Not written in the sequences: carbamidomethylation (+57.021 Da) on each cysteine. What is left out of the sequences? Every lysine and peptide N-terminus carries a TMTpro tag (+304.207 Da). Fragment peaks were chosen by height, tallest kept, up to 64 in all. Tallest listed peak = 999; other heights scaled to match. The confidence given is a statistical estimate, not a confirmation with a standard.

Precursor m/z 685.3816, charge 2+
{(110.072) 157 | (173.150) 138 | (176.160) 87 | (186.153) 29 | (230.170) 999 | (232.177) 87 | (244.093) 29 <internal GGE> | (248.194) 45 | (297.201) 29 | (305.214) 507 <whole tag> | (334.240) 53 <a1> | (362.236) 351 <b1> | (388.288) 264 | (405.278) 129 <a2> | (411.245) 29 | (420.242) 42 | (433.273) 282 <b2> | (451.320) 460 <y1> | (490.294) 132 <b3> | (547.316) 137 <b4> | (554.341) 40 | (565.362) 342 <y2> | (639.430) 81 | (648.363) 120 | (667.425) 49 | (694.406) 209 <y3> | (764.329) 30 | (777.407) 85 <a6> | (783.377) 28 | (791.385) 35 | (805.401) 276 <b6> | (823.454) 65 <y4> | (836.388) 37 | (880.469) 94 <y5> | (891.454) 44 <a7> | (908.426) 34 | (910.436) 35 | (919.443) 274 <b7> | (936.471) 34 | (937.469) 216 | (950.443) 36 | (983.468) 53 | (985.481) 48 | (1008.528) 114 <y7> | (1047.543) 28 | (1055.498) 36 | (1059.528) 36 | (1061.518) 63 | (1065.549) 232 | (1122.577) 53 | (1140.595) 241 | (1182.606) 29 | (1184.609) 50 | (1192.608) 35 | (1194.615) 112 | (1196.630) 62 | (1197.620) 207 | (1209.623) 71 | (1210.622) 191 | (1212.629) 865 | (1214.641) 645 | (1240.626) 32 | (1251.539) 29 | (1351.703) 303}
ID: GAGGEENK
Match probability: 99%
Molecular formula: C45[13C]14H98N12[15N]4O20 | Error: -0.6 ppm | Backbone bonds with an ion: 7 of 7 | Protein: Signal recognition particle subunit SRP68 (SRP68, Q9UHB9) | Observed mass: 1368.749 Da

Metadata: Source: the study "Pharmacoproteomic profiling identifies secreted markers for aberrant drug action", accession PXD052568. The specimen is from Homo sapiens. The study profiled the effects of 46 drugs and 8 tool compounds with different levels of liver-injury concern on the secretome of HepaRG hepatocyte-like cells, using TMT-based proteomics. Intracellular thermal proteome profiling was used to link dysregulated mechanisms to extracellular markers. Recorded for this sample: strain: HepaRG. Proteins were cut into peptides with trypsin.